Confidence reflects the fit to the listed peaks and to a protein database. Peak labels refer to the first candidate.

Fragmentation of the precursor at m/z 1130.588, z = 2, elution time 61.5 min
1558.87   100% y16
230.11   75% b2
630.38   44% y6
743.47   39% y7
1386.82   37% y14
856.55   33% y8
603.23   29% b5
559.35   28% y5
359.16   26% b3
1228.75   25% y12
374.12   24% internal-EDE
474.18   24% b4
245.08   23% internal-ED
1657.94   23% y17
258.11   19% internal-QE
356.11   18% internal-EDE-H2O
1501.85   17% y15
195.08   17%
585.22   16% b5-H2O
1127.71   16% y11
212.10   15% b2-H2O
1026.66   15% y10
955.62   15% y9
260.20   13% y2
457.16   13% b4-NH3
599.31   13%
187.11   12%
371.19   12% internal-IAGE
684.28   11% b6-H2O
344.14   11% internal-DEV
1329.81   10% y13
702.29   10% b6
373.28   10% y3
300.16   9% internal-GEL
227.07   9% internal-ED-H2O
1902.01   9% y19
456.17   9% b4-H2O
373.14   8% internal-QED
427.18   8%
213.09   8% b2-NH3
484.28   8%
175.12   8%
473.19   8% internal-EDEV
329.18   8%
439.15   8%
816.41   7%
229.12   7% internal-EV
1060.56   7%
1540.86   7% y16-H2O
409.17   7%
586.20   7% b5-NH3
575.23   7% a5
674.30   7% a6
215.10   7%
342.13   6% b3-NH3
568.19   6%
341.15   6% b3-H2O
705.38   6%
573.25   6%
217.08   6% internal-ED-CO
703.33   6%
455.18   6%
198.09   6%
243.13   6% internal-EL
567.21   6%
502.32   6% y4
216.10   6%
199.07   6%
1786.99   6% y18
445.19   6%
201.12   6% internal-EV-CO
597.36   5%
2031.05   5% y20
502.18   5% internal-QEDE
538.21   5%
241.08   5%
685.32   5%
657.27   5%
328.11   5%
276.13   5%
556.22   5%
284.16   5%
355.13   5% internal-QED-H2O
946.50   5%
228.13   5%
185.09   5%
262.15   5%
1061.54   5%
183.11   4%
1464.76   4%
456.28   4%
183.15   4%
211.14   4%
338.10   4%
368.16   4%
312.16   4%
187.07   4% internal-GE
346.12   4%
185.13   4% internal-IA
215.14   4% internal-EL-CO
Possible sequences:
1. TQEDEVGDGTTTAVIIAGELLK: 99%
Elemental formula: C96H162N24O38
Share of listed intensity explained: 77%
Bonds covered: 19 of 21
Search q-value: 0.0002
Observed mass: 2259.161 Da
Order not fixed by the main ion series: T1-Q2, L21-K22

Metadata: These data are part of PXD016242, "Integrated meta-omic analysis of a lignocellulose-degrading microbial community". The sample: organism: SEM1b microbial consortium (Ruminiclostridium thermocellum, Coprothermobacter proteolyticus, Methanothermobacter thermautotrophicus and others); material: cells from culture; medium: spruce cellulose medium; time: 23 h. Digested with trypsin. MS2 spectra: HCD, acquired on Q Exactive.